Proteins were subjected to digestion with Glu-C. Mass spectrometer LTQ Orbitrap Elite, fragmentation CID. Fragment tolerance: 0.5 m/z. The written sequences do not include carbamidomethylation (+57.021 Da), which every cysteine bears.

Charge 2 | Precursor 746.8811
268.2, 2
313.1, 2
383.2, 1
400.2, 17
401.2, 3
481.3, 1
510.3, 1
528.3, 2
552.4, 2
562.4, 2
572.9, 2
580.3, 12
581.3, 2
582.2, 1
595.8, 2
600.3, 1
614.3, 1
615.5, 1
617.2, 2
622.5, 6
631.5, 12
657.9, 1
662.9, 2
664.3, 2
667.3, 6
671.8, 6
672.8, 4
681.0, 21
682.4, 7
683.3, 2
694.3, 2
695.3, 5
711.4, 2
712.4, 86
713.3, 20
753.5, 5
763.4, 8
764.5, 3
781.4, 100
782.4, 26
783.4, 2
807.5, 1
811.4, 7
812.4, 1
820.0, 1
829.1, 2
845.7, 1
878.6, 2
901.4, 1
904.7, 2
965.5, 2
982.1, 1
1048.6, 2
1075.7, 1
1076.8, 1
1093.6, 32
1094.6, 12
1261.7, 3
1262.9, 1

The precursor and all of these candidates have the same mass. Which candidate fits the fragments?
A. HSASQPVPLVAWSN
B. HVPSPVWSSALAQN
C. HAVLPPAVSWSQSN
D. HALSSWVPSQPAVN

D: HALSSWVPSQPAVN. A count of matched b and y ions gives 3 for A, 4 for B, 5 for C and 14 for D.

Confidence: secure
Peak identities:
| m/z | ion |
|---|---|
| 781.4 | b7 |
| 712.4 | y7 |
| 1093.6 | b10 |
| 782.4 | b7 M+1 |
| 681.0 | b13 2+ |
| 713.3 | y7 M+1 |
| 400.2 | y4 |
| 631.5 | b12 2+ |
| 1094.6 | b10 M+1 |
| 763.4 | b7-H2O |
| 682.4 | b6 |
| 811.4 | y8 |
| 695.3 | y7-NH3 |
| 753.5 | a7 |
| 1261.7 | b12 |
| 401.2 | y4 M+1 |
| 764.5 | b7-H2O M+1 |
| 683.3 | b6 M+1 |
| 1262.9 | b12 M+1 |
| 812.4 | y8 M+1 |